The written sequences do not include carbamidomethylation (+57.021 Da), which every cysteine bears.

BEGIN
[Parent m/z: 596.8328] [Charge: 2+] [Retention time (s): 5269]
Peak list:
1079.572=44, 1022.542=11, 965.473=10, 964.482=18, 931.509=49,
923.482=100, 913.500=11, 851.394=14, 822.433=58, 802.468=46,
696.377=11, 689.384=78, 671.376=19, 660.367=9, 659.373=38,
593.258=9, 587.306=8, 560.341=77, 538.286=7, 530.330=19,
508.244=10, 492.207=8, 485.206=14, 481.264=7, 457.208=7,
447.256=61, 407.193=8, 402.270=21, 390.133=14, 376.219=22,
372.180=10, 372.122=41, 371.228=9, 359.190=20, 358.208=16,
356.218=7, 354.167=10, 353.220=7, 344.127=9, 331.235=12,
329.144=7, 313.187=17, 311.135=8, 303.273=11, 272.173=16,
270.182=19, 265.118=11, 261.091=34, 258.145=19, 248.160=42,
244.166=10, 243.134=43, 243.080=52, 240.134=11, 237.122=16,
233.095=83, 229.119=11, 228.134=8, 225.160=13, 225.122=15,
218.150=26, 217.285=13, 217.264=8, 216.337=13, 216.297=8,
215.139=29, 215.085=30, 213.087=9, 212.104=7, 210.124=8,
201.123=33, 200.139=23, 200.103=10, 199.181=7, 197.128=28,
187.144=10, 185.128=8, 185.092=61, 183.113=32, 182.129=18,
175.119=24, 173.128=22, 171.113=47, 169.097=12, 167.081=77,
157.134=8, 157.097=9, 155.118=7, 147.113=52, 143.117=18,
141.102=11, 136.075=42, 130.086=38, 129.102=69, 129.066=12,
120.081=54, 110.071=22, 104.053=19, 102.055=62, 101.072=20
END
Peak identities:
y1 147.113
y2 218.150
y3 331.235
y4 402.270
y5 530.330
y6 659.373
y7 822.433
y8 923.482
y9 1022.542
y10 1079.572
b2 171.113
b3 270.182
b4 371.228
y1-18 129.102
y1-17 130.086
y2-18 200.139
y2-17 201.123
b4-18 353.220
a2 143.117
int(GVT-18) 240.134
int(GVT) 258.145
int(EQA-18) 311.135
int(QAL) 313.187
int(EQA) 329.144
int(YEQA) 492.207
imm(Q) 101.072
imm(E) 102.055
imm(Y) 136.075
Likeliest peptide: LGVTYEQALAK (confidence 0.99)
Modifications: none
Molecular formula: C54H89N13O17
Monoisotopic mass: 1191.6499 Da
Precursor error: +0.9 ppm
Explained intensity: 35%
Observed mass: 1191.651 Da

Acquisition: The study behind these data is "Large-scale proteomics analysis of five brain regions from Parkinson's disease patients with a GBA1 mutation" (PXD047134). The material is from Homo sapiens. Recorded for this sample: material: brain tissue; clinical group: idiopathic Parkinson's disease. Digestion of the proteins employed trypsin. Spectra from Q Exactive HF, fragmentation method HCD.